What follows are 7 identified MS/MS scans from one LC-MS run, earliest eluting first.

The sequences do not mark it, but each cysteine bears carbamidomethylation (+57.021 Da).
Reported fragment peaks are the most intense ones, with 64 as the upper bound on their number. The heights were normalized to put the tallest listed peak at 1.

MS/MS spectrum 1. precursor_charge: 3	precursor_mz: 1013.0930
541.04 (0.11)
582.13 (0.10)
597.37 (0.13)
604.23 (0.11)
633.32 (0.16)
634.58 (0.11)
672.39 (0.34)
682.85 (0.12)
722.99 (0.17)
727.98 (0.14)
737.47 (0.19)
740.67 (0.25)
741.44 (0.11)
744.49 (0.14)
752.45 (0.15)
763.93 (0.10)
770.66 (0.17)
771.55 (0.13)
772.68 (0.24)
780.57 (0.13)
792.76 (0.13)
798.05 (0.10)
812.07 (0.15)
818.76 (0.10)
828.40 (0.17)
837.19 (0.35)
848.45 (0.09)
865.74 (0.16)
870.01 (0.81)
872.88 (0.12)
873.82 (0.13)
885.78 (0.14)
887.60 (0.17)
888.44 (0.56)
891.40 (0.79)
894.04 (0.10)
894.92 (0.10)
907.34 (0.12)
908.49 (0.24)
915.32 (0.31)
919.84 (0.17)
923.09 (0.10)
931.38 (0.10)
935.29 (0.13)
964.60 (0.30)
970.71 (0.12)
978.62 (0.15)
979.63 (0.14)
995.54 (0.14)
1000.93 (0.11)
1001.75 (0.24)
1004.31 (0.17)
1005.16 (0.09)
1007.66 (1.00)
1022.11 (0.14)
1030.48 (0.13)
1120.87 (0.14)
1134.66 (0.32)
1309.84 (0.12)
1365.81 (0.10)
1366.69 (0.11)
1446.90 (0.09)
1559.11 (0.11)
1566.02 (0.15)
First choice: EGEHERAPGEGGHEAEGGSADAHHGGDEQK
Estimated probability: 90%
Lower-ranked matches: nothing close
Calculated mass: 3036.2579 Da | Error: -0.2 ppm | Backbone bonds with an ion: 10 of 29 | Protein's organism: Toxoplasma gondii
Explained peaks: {"b12^2+": 604.23, "y6": 633.32, "b13^2+": 672.39, "y7-18": 752.45, "y7": 770.66, "b15^2+": 772.68, "b16^2+": 837.19, "b17^2+": 865.74, "b18^2+": 894.04, "y9": 978.62, "b21^2+": 1030.48, "b23^2+": 1134.66, "y14": 1365.81, "y16": 1566.02}

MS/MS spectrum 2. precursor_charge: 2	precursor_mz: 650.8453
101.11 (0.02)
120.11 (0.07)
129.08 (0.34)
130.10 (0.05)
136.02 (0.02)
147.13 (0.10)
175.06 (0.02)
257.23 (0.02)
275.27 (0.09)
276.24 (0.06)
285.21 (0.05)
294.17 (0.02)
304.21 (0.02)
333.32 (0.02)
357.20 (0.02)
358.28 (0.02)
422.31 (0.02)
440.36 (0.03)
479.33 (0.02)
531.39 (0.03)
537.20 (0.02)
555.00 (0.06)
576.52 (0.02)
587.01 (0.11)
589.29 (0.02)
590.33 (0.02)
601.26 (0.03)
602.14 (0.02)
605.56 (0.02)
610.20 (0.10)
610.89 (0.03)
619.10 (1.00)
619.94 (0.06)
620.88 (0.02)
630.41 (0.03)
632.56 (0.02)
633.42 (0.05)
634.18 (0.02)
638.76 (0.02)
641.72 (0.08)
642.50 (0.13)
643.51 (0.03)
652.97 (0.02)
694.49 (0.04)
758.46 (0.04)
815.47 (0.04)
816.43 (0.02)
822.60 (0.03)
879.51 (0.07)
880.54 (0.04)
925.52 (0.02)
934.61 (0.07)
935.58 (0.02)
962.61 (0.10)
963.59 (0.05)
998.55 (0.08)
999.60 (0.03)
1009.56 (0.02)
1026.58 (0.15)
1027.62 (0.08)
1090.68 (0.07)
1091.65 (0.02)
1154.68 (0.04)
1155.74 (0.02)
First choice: RGVM(+15.99)AYQGFKK
Estimated probability: 99%
Lower-ranked matches: nothing close
Calculated mass: 1299.6758 Da | Error: +0.2 ppm | Backbone bonds with an ion: 6 of 10 | Protein's organism: Toxoplasma gondii
Explained peaks: {"imm F": 120.11, "a1": 129.08, "y1": 147.13, "y2": 275.27, "a3": 285.21, "y3": 422.31, "y4": 479.33, "b5": 531.39, "precursor-18^2+": 641.72, "b6": 694.49, "b7": 822.60, "b8": 879.51, "b8 13C": 880.54, "a9": 998.55, "b9": 1026.58, "b9 13C": 1027.62, "b10": 1154.68, "b10 13C": 1155.74}

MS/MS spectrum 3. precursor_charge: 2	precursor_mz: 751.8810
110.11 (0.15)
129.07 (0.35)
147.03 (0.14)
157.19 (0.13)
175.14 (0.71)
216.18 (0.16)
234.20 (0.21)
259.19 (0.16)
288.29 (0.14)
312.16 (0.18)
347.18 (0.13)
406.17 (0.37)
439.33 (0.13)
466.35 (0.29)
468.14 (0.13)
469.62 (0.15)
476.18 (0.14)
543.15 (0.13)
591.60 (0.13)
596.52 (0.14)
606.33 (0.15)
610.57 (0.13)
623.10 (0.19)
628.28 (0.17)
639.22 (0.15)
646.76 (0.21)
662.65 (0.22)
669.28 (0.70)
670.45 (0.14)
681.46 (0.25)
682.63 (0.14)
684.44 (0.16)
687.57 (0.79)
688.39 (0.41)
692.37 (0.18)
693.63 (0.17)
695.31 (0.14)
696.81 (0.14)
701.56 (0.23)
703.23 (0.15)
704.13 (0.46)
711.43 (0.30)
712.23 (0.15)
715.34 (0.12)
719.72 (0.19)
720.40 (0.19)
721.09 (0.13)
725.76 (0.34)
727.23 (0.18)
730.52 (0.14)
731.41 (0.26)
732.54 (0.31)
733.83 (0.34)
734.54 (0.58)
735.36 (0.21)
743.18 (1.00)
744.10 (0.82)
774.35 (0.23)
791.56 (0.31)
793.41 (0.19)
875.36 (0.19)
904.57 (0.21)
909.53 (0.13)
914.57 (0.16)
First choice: ERNAQIEALSSER
Estimated probability: 98%
Lower-ranked matches: nothing close
Calculated mass: 1501.7485 Da | Error: -0.7 ppm | Backbone bonds with an ion: 5 of 12 | Protein's organism: Toxoplasma gondii
Explained peaks: {"y1-18": 157.19, "y1": 175.14, "y6": 662.65, "y12^2+": 687.57, "precursor-18^2+": 743.18, "y7": 791.56, "y8": 904.57}

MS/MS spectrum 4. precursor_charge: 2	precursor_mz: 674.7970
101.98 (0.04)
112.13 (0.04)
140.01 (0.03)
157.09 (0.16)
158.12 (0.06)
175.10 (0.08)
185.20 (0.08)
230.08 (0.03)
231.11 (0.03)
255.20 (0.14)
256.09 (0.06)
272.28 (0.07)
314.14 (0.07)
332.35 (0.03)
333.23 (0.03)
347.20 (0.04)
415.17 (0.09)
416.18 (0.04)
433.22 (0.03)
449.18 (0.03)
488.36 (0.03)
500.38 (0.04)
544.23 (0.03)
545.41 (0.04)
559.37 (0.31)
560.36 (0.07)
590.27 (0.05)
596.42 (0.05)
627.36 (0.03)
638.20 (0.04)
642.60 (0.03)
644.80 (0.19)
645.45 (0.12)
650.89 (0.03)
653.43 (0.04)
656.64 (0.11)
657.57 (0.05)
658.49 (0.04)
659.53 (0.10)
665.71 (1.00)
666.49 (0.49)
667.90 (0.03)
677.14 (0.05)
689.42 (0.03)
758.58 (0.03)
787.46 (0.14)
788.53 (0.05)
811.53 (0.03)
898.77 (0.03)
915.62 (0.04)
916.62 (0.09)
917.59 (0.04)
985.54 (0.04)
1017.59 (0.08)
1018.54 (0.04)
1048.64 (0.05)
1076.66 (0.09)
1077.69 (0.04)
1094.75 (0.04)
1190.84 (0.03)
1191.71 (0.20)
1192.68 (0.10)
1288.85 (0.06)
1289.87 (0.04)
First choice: DSETELDPDATR
Estimated probability: 99%
Lower-ranked matches: nothing close
Calculated mass: 1347.5790 Da | Error: +0.3 ppm | Backbone bonds with an ion: 5 of 11 | Protein's organism: Toxoplasma gondii
Explained peaks: {"y1-18": 157.09, "b2-18": 185.20, "b3-18": 314.14, "y3": 347.20, "b4-18": 415.17, "b4": 433.22, "b5-18": 544.23, "y5": 559.37, "y5 13C": 560.36, "precursor-18^2+": 665.71, "y7": 787.46, "y7 13C": 788.53, "y8": 916.62, "y8 13C": 917.59, "y9": 1017.59, "y9 13C": 1018.54}

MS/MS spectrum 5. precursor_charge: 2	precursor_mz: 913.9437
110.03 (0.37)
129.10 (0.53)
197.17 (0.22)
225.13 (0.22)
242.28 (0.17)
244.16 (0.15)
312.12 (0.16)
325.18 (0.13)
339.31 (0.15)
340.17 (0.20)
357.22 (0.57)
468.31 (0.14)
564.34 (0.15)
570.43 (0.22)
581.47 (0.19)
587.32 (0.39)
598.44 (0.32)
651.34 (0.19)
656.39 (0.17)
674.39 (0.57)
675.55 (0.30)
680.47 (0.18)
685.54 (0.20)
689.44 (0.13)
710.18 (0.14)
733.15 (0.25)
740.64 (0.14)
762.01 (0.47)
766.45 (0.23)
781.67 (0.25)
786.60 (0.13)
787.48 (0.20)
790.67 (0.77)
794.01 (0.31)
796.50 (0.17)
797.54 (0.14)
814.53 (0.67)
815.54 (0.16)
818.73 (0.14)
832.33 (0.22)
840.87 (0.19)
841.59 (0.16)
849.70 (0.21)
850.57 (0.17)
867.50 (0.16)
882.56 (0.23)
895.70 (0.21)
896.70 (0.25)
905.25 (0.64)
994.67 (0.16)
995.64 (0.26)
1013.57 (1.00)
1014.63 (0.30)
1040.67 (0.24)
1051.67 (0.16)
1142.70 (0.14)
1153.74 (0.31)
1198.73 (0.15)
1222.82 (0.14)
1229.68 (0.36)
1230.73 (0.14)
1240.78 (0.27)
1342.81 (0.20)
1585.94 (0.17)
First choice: KLDQLSEPEISHSDTQ
Estimated probability: 99%
Lower-ranked matches: nothing close
Calculated mass: 1825.8694 Da | Error: +1.9 ppm | Backbone bonds with an ion: 12 of 15 | Protein's organism: Toxoplasma gondii
Explained peaks: {"imm H": 110.03, "y1-18": 129.10, "b2-17": 225.13, "b2": 242.28, "b3-18": 339.31, "b3-17": 340.17, "b3": 357.22, "b4-17": 468.31, "a5": 570.43, "b5-17": 581.47, "y5": 587.32, "b5": 598.44, "y6-18": 656.39, "y6": 674.39, "y6 13C": 675.55, "b6": 685.54, "b12^2+": 689.44, "b13^2+": 733.15, "a7": 786.60, "y7": 787.48, "b14^2+": 790.67, "b7-18": 796.50, "b7": 814.53, "b7 13C": 815.54, "precursor-18^2+": 905.25, "y9-18": 995.64, "y9": 1013.57, "y9 13C": 1014.63, "b9": 1040.67, "y10": 1142.70, "b10": 1153.74, "b11-18": 1222.82, "y11": 1229.68, "y11 13C": 1230.73, "b11": 1240.78, "y12": 1342.81, "y14": 1585.94}

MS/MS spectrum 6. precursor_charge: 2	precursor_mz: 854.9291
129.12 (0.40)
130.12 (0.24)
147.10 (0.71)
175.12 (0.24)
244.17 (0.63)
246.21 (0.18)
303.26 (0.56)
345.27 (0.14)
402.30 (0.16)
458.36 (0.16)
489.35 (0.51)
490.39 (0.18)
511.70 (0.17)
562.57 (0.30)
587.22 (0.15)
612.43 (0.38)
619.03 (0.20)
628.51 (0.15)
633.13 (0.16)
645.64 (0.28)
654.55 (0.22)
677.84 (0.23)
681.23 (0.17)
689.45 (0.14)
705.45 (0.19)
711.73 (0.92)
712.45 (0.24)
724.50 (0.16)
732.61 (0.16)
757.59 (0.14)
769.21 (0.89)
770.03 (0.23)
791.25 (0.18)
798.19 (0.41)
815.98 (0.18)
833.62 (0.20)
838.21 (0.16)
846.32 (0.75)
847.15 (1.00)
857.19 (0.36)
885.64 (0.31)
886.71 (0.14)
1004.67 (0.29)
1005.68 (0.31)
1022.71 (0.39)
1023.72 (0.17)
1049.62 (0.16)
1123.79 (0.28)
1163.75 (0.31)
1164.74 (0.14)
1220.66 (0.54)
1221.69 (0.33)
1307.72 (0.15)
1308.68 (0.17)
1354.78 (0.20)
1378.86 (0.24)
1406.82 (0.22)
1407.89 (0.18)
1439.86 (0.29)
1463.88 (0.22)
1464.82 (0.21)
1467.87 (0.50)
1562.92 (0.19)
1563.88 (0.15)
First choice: GDDAFRQTITDSVGVK
Estimated probability: 99%
Lower-ranked matches: nothing close
Calculated mass: 1707.8428 Da | Error: +0.5 ppm | Backbone bonds with an ion: 8 of 15 | Protein's organism: Toxoplasma gondii
Explained peaks: {"y1-18": 129.12, "y1": 147.10, "y2": 246.21, "y3": 303.26, "y4": 402.30, "y5": 489.35, "y5 13C": 490.39, "b12^2+": 654.55, "y7": 705.45, "y13^2+": 711.73, "b14^2+": 732.61, "y14^2+": 769.21, "precursor-18^2+": 846.32, "b9": 1004.67, "b11": 1220.66, "b11 13C": 1221.69, "b12": 1307.72, "b13": 1406.82, "b13 13C": 1407.89, "b14": 1463.88, "b14 13C": 1464.82, "b15": 1562.92, "b15 13C": 1563.88}

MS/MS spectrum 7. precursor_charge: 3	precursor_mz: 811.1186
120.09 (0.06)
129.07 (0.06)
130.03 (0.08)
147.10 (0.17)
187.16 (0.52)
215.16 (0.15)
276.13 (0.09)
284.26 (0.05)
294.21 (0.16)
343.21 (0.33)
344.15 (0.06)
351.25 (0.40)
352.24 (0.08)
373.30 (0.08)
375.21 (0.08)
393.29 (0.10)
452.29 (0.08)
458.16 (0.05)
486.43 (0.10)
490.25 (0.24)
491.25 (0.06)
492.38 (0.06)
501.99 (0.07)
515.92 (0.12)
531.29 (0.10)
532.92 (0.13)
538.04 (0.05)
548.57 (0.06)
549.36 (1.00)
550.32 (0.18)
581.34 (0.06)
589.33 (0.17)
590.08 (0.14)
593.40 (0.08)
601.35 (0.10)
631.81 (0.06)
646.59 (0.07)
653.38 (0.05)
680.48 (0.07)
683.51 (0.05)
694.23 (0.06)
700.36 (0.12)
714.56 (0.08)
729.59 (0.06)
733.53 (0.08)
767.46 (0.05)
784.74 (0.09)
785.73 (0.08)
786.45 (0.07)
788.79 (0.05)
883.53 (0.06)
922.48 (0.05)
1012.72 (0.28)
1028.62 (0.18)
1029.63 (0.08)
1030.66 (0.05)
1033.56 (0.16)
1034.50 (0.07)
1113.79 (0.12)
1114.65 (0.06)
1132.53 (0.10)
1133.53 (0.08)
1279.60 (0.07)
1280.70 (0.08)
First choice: IPGLIHVSNVM(+15.99)LIDQAIDLPTR
Estimated probability: 90%
Lower-ranked matches: nothing close
Calculated mass: 2430.3305 Da | Error: +1.4 ppm | Backbone bonds with an ion: 9 of 21 | Protein's organism: Toxoplasma gondii
Explained peaks: {"y3^2+": 187.16, "y2": 276.13, "y3": 373.30, "y7^2+": 393.29, "y4": 486.43, "b10^2+": 515.92, "b11^2+": 589.33, "y5": 601.35, "y6": 714.56, "y7-18": 767.46, "b10-18": 1012.72, "y9": 1028.62, "y9 13C": 1029.63}

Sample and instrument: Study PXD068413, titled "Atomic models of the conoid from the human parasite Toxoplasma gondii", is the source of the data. Sample origin: Toxoplasma gondii. Enzymatic digestion was performed using trypsin. Spectra were acquired on Orbitrap Eclipse. Fragment masses are of low resolution, good to about 0.5 m/z.